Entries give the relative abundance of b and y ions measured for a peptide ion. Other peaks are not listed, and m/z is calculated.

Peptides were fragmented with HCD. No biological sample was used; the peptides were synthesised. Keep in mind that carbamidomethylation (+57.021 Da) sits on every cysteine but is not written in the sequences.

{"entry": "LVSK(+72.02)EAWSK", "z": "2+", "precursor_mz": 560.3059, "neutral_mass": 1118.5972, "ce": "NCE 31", "msms": {"147.113": [14, "y1"], "213.160": [32, "b2"], "234.145": [14, "y2"], "300.192": [3, "b3"], "410.714": [2, "y6^2+"], "420.224": [14, "y3"], "454.230": [12, "y7^2+"], "487.253": [1, "b8^2+"], "491.261": [14, "y4"], "503.764": [2, "y8^2+"], "620.304": [23, "y5"], "700.388": [2, "b6"], "820.420": [13, "y6"], "886.467": [1, "b7"], "907.452": [100, "y7"], "973.499": [1, "b8"], "1006.520": [11, "y8"]}}

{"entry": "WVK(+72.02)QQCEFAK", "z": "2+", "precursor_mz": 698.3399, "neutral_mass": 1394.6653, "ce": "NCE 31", "msms": {"147.113": [100, "y1"], "218.150": [90, "y2"], "286.155": [78, "b2"], "327.649": [5, "y5^2+"], "365.218": [51, "y3"], "486.271": [62, "b3"], "494.261": [23, "y4"], "555.766": [3, "y8^2+"], "614.330": [6, "b4"], "625.287": [1, "b9^2+"], "742.388": [7, "b5"], "902.419": [8, "b6"], "910.409": [1, "y7"], "1110.525": [1, "y8"]}}

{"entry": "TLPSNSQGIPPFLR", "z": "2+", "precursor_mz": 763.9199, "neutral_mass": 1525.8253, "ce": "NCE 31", "msms": {"175.119": [33, "y1"], "215.139": [9, "b2"], "288.203": [34, "y2"], "399.224": [1, "b4"], "435.271": [2, "y3"], "513.267": [2, "b5"], "532.324": [2, "y4"], "600.299": [3, "b6"], "629.377": [100, "y5"], "656.854": [28, "y12^2+"], "713.396": [3, "y13^2+"], "742.461": [3, "y6"], "785.379": [1, "b8"], "799.482": [26, "y7"], "898.463": [2, "b9"], "1014.573": [8, "y9"], "1128.616": [3, "y10"], "1215.648": [10, "y11"], "1312.701": [15, "y12"]}}